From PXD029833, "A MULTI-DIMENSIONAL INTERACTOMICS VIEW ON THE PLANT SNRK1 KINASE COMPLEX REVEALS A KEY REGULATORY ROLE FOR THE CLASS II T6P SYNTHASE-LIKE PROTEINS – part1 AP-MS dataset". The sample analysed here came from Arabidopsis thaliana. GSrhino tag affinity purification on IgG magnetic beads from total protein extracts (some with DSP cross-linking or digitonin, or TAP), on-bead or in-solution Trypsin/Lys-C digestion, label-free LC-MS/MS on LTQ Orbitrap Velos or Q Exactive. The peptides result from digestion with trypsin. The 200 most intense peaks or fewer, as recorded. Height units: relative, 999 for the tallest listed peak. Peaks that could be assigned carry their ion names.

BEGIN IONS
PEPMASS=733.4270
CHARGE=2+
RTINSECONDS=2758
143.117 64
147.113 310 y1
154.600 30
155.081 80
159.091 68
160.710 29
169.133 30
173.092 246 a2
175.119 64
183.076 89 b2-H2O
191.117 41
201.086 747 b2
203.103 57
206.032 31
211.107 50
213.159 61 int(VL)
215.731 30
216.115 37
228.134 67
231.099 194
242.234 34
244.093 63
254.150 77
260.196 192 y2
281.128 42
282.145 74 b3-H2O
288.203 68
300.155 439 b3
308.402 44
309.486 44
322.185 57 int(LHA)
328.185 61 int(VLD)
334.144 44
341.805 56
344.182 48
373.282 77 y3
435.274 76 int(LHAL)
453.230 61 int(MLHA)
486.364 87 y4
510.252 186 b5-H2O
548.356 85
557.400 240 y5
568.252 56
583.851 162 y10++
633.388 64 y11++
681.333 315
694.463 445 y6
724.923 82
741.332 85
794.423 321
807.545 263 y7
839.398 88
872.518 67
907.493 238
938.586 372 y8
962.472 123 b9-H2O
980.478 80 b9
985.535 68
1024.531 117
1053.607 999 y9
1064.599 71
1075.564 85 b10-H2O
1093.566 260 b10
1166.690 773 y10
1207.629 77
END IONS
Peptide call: EAVLDMLHALILK
Conf.: high, 99%
Next best: none in contention
Modifications: none
Theoretical neutral mass: 1464.8374 Da
Precursor mass error: +1.4 ppm
Intensity explained: 68%
Bond coverage: 11 of 12
Measured neutral mass: 1464.839 Da